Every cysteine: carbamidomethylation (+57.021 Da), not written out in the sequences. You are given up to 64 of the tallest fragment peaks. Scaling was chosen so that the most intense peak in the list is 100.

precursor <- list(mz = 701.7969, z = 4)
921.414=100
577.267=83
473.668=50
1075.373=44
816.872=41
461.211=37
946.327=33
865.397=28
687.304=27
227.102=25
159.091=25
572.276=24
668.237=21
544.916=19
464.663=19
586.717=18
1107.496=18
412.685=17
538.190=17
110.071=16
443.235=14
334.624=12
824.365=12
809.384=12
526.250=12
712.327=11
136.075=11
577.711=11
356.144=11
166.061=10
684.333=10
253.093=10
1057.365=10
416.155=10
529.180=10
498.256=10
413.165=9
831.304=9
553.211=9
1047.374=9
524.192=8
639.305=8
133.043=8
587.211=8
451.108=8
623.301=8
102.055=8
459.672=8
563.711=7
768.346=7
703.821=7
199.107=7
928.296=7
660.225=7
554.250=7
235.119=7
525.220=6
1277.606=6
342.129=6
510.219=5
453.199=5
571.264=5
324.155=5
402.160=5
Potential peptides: {"[+27.9949]-HSYHDYDEPPEEGLWPHDEGGPGR": "75%", "HS[+27.9949]YHDYDEPPEEGLWPHDEGGPGR": "10%", "another sequence or form": "15%"}
Positional isomers that this scan does not fully resolve.
Fragment assignments (best match):
y5: 443.24
y6: 572.28
y7: 687.30
y8: 824.37
y8(2+): 412.69
y9: 921.41
y9(2+): 461.21
y10: 1107.50
y10(2+): 554.25
y12: 1277.61
y12(2+): 639.31
y13(2+): 703.82
y14(2+): 768.35
y15(2+): 816.87
y15(3+): 544.92
y16(2+): 865.40
y16(3+): 577.27
b1: 166.06
b2: 253.09
b3: 416.16
b4: 553.21
b5: 668.24
b5(2+): 334.62
b6: 831.30
b7: 946.33
b7(2+): 473.67
b8: 1075.37
b8(2+): 538.19
b9(2+): 586.72
b7-H2O(2+): 464.66
b8-H2O: 1057.37
b8-H2O(2+): 529.18
b9-H2O(2+): 577.71
a4: 525.22
a8: 1047.37
int EP-CO: 199.11
int EP: 227.10
int PH: 235.12
int EPP: 324.16
int DEP: 342.13
int PEE: 356.14
int PEEG: 413.17
int EPPE: 453.20
int PPEEG: 510.22
int PEEGL: 526.25
int PPEEGL: 623.30
int PEEGLW: 712.33
imm(E): 102.06
imm(H): 110.07
imm(Y): 136.08
imm(W): 159.09
b9(2+) 13C: 587.21

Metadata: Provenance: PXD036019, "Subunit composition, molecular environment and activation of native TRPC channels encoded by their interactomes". Species listed for the study: Mus musculus and Rattus norvegicus. Digestion protease: trypsin.